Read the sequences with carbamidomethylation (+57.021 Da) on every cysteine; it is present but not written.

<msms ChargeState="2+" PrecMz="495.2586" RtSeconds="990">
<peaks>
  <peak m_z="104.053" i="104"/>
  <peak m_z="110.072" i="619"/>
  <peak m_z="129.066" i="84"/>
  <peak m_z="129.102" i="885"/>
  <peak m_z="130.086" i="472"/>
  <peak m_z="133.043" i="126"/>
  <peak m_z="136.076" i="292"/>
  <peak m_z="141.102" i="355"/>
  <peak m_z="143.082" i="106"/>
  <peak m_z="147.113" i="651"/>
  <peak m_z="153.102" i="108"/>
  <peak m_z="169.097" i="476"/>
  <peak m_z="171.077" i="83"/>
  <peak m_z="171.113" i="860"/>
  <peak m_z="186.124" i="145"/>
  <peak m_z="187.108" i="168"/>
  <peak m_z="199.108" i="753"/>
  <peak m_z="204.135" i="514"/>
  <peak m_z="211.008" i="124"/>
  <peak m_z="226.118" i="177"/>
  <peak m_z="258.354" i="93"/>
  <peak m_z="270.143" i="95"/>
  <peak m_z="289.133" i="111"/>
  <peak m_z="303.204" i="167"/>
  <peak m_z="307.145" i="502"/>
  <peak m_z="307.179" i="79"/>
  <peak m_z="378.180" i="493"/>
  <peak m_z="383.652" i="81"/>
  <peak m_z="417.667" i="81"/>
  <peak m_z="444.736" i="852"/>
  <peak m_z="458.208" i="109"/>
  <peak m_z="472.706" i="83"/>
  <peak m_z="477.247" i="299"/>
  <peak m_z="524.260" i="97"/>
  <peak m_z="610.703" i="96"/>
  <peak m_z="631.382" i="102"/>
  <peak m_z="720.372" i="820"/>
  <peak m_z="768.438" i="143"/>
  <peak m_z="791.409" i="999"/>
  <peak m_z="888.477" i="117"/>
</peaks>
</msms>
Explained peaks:
147.113	y1
307.145	y2
378.180	y3
477.247	y4
720.372	y7
791.409	y8
888.477	y9
444.736	y9++
199.108	b2
270.143	b3
129.102	y1-H2O
130.086	y1-NH3
289.133	y2-H2O
171.113	a2
129.066	internal AG
141.102	internal PA-CO
169.097	internal PA
187.108	internal SV
226.118	internal PAG
133.043	Imm-C(cam)
Suggested sequence: TPAGSVVACK 99%
Calculated mass: 988.5012 Da | Measured neutral mass: 988.503 Da | Residues whose order the peaks leave open: G4-V6

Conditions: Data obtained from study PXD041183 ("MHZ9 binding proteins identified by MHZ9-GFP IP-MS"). The material is from Oryza sativa. Sample details: material: etiolated seedlings; treatment: ethylene; dose: 10 μL/L; time: 8 h ethylene, 2-day-old seedlings; extract: GFP-Trap immunoprecipitation. The digest was prepared with trypsin. The mass spectrometer used for acquisition was Q Exactive.